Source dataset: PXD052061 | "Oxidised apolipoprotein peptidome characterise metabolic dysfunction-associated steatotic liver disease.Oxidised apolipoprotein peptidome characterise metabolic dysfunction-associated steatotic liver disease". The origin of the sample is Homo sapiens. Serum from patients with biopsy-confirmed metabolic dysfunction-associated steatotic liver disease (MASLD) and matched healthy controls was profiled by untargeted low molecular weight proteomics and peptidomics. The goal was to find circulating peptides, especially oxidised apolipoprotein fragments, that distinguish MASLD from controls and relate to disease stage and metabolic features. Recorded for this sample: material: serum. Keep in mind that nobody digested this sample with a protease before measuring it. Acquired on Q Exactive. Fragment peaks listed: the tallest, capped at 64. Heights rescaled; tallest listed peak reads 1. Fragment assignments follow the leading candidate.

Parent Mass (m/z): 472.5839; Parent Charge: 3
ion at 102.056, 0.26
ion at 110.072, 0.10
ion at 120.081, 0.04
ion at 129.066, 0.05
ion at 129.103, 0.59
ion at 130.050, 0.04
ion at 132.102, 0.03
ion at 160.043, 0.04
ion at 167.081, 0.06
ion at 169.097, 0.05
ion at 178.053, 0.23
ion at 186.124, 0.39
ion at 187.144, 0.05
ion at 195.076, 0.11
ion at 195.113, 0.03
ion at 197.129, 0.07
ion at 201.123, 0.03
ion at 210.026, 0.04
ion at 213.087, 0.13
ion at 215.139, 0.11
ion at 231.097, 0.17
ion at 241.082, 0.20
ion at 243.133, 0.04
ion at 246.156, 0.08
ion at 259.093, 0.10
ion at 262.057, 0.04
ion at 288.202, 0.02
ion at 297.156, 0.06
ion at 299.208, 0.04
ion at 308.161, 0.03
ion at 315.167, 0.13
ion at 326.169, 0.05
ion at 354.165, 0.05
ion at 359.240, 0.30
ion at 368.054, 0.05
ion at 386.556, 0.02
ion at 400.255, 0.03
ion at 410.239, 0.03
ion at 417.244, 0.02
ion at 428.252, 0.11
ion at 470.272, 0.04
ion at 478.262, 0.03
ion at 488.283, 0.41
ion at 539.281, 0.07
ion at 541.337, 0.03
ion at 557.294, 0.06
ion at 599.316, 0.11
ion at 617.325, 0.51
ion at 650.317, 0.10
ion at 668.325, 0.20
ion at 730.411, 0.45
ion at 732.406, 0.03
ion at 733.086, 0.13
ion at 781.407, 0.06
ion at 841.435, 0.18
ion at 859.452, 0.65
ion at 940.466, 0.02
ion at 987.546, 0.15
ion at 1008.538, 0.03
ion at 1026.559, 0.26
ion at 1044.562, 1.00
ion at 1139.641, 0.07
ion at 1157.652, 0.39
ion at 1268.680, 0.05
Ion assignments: 246.156 y2+ +RA, 359.240 y3+ +L, 488.283 y4+ +E, 617.325 y5+ +E, 730.411 y6+ +L, 859.452 y7+ +E, 987.546 y8+ +K, 1044.562 y9+ +G, 1157.652 y10+ +I, 386.556 y10+++, 259.093 b2+ +EE, 557.294 b5+ +IGK, 470.272 y4-H2O+, 599.316 y5-H2O+, 841.435 y7-H2O+, 1026.559 y9-H2O+, 1139.641 y10-H2O+, 1268.680 y11-H2O+, 241.082 b2-H2O+, 354.165 b3-H2O+, 539.281 b5-H2O+, 668.325 b6-H2O+, 781.407 b7-H2O+, 102.056 a1+, 231.097 a2+, 186.124 GK internal, 215.139 EI-CO internal, 243.133 EI internal, 297.156 GKE-H2O internal, 299.208 IGK internal, 315.167 GKE internal, 428.252 EIGK internal
Peptide call: EEIGKELEELRA
Conf.: 99%
Modified residues: none
Theoretical neutral mass: 1414.7304 Da
Precursor error: -0.4 ppm
Cleavages seen: 9 of 11
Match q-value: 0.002
Source protein: Apolipoprotein A-IV (APOA4, P06727)
Position in protein: 100-111
Species: Homo sapiens